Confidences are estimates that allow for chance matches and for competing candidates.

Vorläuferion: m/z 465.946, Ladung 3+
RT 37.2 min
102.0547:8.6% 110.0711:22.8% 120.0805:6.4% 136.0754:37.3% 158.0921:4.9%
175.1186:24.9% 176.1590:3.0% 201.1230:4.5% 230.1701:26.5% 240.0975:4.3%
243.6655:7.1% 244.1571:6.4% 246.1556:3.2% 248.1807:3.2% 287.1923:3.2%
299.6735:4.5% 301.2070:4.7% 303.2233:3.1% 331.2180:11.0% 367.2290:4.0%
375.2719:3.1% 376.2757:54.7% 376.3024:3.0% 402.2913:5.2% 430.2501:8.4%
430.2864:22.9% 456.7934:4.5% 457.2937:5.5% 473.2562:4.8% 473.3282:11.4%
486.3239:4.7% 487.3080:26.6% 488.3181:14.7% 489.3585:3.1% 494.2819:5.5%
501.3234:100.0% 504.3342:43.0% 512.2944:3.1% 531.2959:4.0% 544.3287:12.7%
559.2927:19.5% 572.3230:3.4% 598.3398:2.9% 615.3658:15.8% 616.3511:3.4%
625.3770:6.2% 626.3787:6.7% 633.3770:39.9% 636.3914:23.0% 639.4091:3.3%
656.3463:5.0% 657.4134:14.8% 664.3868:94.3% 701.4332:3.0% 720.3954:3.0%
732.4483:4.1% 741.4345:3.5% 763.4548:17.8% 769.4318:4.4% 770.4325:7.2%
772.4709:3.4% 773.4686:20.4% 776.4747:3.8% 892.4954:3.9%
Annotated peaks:
376.2757	y1 +K[TMT6plex]
504.3342	y2 +Q
633.3770	y3 +E
732.4483	y4 +V
331.2180	b1 +[TMT6plex]-T
430.2864	b2 +V
501.3234	b3 +A
664.3868	b4 +Y
763.4548	b5 +V
892.4954	b6 +E
486.3239	y2-H2O
487.3080	y2-NH3
244.1571	y2-NH3^2
615.3658	y3-H2O
616.3511	y3-NH3
303.2233	a1
402.2913	a2
473.3282	a3
636.3914	a4
102.0547	imm. E
136.0754	imm. Y
230.1701	intact tag
First choice: [TMT6plex]-TVAYVEQK[TMT6plex], near certain, 99%
Mods: a TMT 6/10/11-plex tag on the N-terminus and a TMT 6/10/11-plex tag on K8; Monoisotopic mass: 1394.8175 Da; Cleavages seen: 7 of 7; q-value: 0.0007; Species: Felis catus; Residues the ladder does not order: none

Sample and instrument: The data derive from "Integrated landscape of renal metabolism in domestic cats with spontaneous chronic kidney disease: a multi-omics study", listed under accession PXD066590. Sample origin: Felis catus. Recorded for this sample: material: kidney medulla. Enzyme used for proteolysis: trypsin. Mass spectrometer: Orbitrap Fusion Lumos.